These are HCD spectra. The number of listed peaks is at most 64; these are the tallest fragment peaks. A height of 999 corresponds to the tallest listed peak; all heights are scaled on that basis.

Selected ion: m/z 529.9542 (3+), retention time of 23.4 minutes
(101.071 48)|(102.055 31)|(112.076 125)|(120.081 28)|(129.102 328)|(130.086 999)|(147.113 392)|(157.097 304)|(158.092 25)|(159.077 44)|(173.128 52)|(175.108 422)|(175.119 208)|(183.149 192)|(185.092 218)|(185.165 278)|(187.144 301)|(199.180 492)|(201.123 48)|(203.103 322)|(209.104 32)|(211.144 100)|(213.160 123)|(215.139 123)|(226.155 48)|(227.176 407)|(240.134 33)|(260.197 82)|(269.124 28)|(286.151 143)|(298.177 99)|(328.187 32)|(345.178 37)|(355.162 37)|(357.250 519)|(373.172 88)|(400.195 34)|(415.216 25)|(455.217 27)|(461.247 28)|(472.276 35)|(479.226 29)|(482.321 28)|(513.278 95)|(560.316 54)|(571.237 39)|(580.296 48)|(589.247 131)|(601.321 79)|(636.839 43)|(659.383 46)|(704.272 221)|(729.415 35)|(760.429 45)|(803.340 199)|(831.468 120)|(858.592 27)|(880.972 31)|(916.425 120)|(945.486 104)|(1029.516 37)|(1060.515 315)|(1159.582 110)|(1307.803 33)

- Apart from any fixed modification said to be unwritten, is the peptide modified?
  No, none.

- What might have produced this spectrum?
  TTILVDSEKEDPIK (confidence 99%)

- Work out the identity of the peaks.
  102.055 [Imm-E], 129.102 [y(1)-H2O], 130.086 [y(1)-NH3], 147.113 [y(1)], 175.108 [a(2)], 183.149 [internal PI-CO], 185.092 [b(2)-H2O], 185.165 [internal LV-CO], 187.144 [internal TI-CO], 199.180 [internal IL-CO], 203.103 [b(2)], 211.144 [internal PI], 213.160 [internal LV], 215.139 [internal TI], 227.176 [internal IL], 260.197 [y(2)], 298.177 [b(3)-H2O], 328.187 [internal LVD], 345.178 [internal SEK], 355.162 [internal KED-H2O], 357.250 [y(3)], 373.172 [internal KED], 415.216 [internal LVDS], 455.217 [internal EDPI], 472.276 [y(4)], 580.296 [y(10)(2+)], 601.321 [y(5)], 636.839 [y(11)(2+)], 729.415 [y(6)], 945.486 [y(8)], 1060.515 [y(9)], 1159.582 [y(10)]

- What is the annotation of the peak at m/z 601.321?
  m/z 601.321 is assigned as y(5), that is, the last 5 residues (EDPIK), charge 1+.

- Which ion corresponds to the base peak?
  Peak m/z 130.086 -> y(1)-NH3: the last residue (K), charge 1+ after loss of ammonia.